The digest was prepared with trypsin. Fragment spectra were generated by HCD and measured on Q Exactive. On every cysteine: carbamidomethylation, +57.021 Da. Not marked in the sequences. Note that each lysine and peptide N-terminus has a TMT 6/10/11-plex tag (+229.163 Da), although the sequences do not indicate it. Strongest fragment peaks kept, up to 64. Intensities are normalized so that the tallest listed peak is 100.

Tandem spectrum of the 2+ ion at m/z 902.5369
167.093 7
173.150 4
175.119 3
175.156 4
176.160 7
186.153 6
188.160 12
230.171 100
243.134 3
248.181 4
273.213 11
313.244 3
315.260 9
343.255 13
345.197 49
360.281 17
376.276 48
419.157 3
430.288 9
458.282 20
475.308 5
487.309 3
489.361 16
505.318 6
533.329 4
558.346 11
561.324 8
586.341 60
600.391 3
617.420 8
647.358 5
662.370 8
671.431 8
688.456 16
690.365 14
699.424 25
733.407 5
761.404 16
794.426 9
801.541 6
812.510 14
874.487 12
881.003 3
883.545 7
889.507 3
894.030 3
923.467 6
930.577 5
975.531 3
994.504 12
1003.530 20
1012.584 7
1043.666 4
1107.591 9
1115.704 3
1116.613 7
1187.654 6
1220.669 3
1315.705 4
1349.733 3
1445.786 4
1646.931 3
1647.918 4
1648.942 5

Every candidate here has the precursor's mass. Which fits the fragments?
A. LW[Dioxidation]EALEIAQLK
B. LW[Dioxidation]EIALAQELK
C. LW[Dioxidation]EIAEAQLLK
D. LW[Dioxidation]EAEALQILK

Answer: A

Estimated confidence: 90%
Fragment ions: 230.17 is intact tag, 315.26 is a1, 343.26 is b1, 376.28 is y1, 419.16 is internal W[Dioxidation]EA, 489.36 is y2, 533.33 is a2, 561.32 is b2, 600.39 is y3-NH3, 617.42 is y3, 662.37 is a3, 671.43 is y4-NH3, 688.46 is y4, 690.37 is b3, 733.41 is a4, 761.40 is b4, 801.54 is y5, 874.49 is b5, 894.03 is prec-NH3^2+, 930.58 is y6, 975.53 is a6, 1003.53 is b6, 1043.67 is y7, 1116.61 is b7, 1187.65 is b8, 1315.71 is b9